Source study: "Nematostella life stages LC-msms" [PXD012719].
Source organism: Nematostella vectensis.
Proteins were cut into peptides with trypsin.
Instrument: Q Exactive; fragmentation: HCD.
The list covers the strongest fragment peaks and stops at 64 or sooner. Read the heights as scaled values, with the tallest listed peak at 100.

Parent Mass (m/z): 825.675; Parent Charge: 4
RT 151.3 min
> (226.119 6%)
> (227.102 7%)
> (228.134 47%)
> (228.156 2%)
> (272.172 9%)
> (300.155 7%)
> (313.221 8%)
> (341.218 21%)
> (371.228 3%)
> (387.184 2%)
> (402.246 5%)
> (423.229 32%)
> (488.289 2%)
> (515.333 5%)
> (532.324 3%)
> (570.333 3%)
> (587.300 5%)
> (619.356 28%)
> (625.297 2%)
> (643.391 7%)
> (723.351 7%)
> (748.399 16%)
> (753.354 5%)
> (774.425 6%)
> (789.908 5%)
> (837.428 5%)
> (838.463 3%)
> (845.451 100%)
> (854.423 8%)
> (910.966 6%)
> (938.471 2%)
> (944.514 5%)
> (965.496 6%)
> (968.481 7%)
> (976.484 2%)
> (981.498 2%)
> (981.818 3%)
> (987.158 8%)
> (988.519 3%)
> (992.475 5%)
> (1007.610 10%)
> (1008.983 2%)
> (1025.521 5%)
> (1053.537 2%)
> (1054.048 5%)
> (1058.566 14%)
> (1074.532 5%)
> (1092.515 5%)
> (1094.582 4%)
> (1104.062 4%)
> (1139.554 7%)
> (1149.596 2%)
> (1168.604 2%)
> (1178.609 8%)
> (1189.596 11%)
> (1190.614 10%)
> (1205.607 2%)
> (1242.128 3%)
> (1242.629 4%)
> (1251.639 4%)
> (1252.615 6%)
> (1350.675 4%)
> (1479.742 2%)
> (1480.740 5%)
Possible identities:
1) [Carbamyl]-LAIFSDKFQTGLDLEFNKMNVPESFLPR, strong, 90%
Modified residues: carbamylation on the N-terminus
Formula: C151H231N37O44S
Bonds covered: 19 of 27
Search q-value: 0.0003
Protein: Vitellogenin (NEMVEDRAFT_v1g205229, A7S177)
Position in protein: 717-744
Taxon: Nematostella vectensis
Measured neutral mass: 3298.671 Da
Assignments:
> (226.119 6%) (none)
> (227.102 7%) (int(PE))
> (228.134 47%) (b2)
> (228.156 2%) (none)
> (272.172 9%) (y2)
> (300.155 7%) (none)
> (313.221 8%) (a3)
> (341.218 21%) (b3)
> (371.228 3%) (none)
> (387.184 2%) (int(TGLD))
> (402.246 5%) (none)
> (423.229 32%) (y7 2+)
> (488.289 2%) (b4)
> (515.333 5%) (none)
> (532.324 3%) (y4)
> (570.333 3%) (none)
> (587.300 5%) (none)
> (619.356 28%) (y5)
> (625.297 2%) (none)
> (643.391 7%) (none)
> (723.351 7%) (none)
> (748.399 16%) (y6)
> (753.354 5%) (none)
> (774.425 6%) (none)
> (789.908 5%) (y13 2+)
> (837.428 5%) (none)
> (838.463 3%) (none)
> (845.451 100%) (y7)
> (854.423 8%) (y14 2+)
> (910.966 6%) (y15 2+)
> (938.471 2%) (none)
> (944.514 5%) (y8)
> (965.496 6%) (b8)
> (968.481 7%) (y16 2+)
> (976.484 2%) (none)
> (981.498 2%) (none)
> (981.818 3%) (none)
> (987.158 8%) (y25 3+)
> (988.519 3%) (none)
> (992.475 5%) (none)
> (1007.610 10%) (none)
> (1008.983 2%) (none)
> (1025.521 5%) (none)
> (1053.537 2%) (y18 2+)
> (1054.048 5%) (none)
> (1058.566 14%) (y9)
> (1074.532 5%) (none)
> (1092.515 5%) (none)
> (1094.582 4%) (none)
> (1104.062 4%) (y19 2+)
> (1139.554 7%) (none)
> (1149.596 2%) (none)
> (1168.604 2%) (none)
> (1178.609 8%) (none)
> (1189.596 11%) (y10)
> (1190.614 10%) (none)
> (1205.607 2%) (none)
> (1242.128 3%) (none)
> (1242.629 4%) (none)
> (1251.639 4%) (b11)
> (1252.615 6%) (none)
> (1350.675 4%) (none)
> (1479.742 2%) (b13)
> (1480.740 5%) (none)